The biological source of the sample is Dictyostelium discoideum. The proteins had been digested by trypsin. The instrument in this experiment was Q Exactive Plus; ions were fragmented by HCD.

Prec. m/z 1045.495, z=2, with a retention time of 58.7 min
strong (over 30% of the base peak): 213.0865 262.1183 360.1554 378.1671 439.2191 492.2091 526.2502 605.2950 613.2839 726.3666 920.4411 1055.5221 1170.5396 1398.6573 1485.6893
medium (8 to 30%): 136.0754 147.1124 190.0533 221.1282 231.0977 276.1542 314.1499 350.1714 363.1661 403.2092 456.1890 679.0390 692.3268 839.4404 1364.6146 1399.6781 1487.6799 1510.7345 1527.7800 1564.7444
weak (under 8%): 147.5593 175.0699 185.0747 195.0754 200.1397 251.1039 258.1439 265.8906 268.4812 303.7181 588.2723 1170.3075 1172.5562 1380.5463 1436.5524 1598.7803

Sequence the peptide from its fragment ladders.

Converting the precursor at m/z 1045.495 (2+) to neutral mass gives 2088.975 Da.

y ions read from the C-terminal end; the starting point is water plus a proton (19.018):
y1 147.1124: +128.0946 = K
y2 276.1542: +129.0418 = E
y3 439.2191: +163.0649 = Y
y4 526.2502: +87.0311 = S
y5 613.2839: +87.0337 = S
y6 726.3666: +113.0827 = L/I
y7 839.4404: +113.0738 = L/I
y9 1055.5221: +216.0817 = tentatively D + T, or E + S, order unknown
y10 1170.5396: +115.0175 = D
y12 1398.6573: +228.1177 = tentatively D + L/I, or E + V, order unknown
y13 1485.6893: +87.0320 = S
y14 1598.7803: +113.0910 = L/I
From the last y ion up to MH+: 491.20 = residues left unassigned

Start at 1.007 (a proton) and follow the b series from the N-terminus:
b2 231.0977: +230.0904 = tentatively E + T, or M + V, order unknown
b3 378.1671: +147.0694 = F
b4 492.2091: +114.0420 = N
b5 605.2950: +113.0859 = L/I
b6 692.3268: +87.0318 = S
b8 920.4411: +228.1143 = tentatively D + L/I, or E + V, order unknown
b? 1364.6146: +444.1735 = residues left unassigned
b? 1564.7444: +200.1298 = tentatively L/I + S, or T + V, order unknown

From these steps alone: [gap 230.0904]FNLS[gap 228.1143]D[gap 216.0817]LLSSYEK. L stands for leucine or isoleucine, which have the same mass.

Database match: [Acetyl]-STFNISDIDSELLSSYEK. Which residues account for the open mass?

[Acetyl]-ST weighs 230.090, for the gap of 230.0904.
DI weighs 228.111, for the gap of 228.1143.
SE weighs 216.075, for the gap of 216.0817.
The whole peptide comes to 2088.974 Da, against 2088.975 measured.

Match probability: 99%
What each peak is:
y1	147.11
y2	276.15
y3	439.22
y4	526.25
y5	613.28
y6	726.37
y7	839.44
y9	1055.52
y10	1170.54
y12	1398.66
y13	1485.69
y14	1598.78
b2	231.10
b3	378.17
b4	492.21
b5	605.30
b6	692.33
b8	920.44
b12	1364.61
b14	1564.74
y2-H2O	258.14
b2-H2O	213.09
b3-H2O	360.16
b5-NH3	588.27
a3	350.17
int(SS)	175.07
int(SY)	251.10
int(FN)	262.12
int(TFN)	363.17
immonium Y	136.08